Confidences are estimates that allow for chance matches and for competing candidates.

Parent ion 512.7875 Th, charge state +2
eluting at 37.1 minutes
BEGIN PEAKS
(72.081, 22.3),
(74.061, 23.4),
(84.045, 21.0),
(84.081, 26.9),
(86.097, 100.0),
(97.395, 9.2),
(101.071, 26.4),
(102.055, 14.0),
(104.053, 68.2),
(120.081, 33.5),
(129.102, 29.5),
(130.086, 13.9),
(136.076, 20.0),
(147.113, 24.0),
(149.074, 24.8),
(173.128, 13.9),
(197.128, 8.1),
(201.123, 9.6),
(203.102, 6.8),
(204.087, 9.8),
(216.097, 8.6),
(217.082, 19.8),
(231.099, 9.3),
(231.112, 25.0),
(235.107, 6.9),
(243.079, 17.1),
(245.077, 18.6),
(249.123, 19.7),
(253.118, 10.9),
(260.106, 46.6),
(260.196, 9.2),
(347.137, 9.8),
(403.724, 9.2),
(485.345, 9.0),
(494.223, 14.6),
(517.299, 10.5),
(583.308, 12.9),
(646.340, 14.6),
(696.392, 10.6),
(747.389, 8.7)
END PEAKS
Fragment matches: 147.113 y1+ +K, 583.308 y5+, 696.392 y6+ +I, 201.123 b2+ +LS, 129.102 y1-H2O+, 130.086 y1-NH3+, 403.724 y7-H2O++, 173.128 a2+, 72.081 imm(V), 84.045 imm(Q-NH3), 84.081 imm(K-NH3), 86.097 imm(L/I), 101.071 imm(Q), 136.076 imm(Y)
ID: LSQIYSSVK (leaning, 80%)
Observed mass: 1023.560 Da

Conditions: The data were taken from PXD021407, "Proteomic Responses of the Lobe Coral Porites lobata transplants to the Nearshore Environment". Organism(s): Porites lobata. Peptides were generated by digestion with trypsin. For these measurements the instrument was Q Exactive and fragmentation was done by HCD.